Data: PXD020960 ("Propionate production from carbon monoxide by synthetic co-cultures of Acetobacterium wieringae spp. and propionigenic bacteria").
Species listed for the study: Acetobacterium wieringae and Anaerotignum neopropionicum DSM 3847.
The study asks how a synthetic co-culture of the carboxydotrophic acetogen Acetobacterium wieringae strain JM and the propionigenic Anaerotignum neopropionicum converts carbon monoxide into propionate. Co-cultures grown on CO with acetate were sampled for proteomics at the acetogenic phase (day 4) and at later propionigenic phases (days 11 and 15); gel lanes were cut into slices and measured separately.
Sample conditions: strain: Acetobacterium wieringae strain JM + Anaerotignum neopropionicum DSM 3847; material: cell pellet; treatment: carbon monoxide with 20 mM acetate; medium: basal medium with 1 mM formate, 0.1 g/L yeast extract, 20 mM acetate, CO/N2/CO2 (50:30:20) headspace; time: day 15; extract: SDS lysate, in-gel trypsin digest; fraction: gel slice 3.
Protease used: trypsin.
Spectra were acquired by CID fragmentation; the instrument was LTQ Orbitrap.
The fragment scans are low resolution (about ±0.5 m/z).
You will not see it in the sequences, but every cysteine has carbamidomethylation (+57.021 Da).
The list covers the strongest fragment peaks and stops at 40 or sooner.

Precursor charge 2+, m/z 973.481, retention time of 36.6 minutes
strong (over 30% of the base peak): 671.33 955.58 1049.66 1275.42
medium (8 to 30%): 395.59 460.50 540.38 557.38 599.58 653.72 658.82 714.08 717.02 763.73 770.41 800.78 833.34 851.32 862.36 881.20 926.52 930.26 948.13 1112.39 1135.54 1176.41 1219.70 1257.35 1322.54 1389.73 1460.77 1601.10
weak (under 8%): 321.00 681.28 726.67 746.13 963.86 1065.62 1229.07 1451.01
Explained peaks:
y4: 460.50
y5 +P: 557.38
y6 +N: 671.33
y7 +V: 770.41
y13: 1460.77
y17²⁺: 930.26
b8: 851.32
b11 +DPL: 1176.41
b12 +V: 1275.42
b13 +N: 1389.73
y5-NH3: 540.38
b7-H2O: 746.13
b8-H2O: 833.34
Top candidate: SIDAVYDSDPLVNPDAVR (0.90)
Mods: none
Elemental formula: C84H132N22O31
Calculated monoisotopic mass: 1944.9429 Da
Matched intensity: 48%
Backbone bonds with an ion: 7 of 17
Species: Acetobacterium wieringae